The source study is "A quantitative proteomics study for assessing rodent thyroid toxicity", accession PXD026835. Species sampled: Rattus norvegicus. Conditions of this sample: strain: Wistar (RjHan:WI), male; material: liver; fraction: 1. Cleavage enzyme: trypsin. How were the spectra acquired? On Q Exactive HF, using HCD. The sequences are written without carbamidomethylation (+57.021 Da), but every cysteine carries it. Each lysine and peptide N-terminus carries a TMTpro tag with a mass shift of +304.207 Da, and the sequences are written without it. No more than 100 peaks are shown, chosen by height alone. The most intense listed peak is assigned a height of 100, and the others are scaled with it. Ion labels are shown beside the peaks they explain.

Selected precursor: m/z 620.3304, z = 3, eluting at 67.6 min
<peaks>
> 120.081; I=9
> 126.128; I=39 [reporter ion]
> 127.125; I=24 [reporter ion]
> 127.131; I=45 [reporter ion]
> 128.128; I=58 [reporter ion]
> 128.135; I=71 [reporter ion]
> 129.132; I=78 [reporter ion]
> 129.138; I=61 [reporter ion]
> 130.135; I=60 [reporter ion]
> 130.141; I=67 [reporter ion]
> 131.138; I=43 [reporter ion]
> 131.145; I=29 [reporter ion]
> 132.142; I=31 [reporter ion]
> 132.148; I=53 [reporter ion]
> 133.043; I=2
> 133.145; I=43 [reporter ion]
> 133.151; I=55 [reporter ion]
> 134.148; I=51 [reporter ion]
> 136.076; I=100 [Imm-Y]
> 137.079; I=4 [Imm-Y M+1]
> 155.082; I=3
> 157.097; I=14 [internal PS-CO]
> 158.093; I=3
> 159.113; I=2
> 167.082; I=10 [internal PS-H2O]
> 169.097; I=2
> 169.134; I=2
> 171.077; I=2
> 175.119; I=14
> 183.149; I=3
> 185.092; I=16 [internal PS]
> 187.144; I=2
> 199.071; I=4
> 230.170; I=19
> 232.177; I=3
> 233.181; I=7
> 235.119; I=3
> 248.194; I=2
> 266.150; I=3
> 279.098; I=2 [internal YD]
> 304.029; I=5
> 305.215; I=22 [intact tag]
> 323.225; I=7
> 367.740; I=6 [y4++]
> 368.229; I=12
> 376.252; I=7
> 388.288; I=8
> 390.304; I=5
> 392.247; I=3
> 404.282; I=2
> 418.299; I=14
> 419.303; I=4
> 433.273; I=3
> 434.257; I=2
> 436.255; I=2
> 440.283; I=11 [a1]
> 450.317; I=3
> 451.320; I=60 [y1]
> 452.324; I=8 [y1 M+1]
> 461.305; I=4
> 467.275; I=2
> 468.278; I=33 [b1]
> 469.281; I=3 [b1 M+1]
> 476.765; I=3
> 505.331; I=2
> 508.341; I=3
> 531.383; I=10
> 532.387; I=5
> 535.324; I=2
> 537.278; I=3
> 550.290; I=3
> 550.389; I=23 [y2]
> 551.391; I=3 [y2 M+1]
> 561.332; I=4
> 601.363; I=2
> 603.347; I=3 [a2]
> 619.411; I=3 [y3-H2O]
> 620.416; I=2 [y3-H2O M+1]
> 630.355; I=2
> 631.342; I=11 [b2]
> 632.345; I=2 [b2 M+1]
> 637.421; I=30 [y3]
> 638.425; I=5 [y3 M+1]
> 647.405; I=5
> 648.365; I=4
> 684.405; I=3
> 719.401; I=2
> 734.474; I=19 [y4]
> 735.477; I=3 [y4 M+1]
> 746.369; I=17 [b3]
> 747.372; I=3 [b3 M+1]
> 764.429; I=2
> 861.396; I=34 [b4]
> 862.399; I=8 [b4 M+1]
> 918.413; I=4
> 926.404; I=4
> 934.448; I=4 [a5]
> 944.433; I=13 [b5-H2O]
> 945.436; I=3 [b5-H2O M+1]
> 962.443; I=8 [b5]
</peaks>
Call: YYDDTYPSVK (0.99)
Modified residues: only the fixed ones
Molecular formula: C74[13C]14H129N13[15N]4O26
Theoretical neutral mass: 1857.9646 Da
Mass error: +2.6 ppm
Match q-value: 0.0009
Source protein: Coatomer subunit zeta (Copz1, A0A8I6GK73)
Residues: 30-39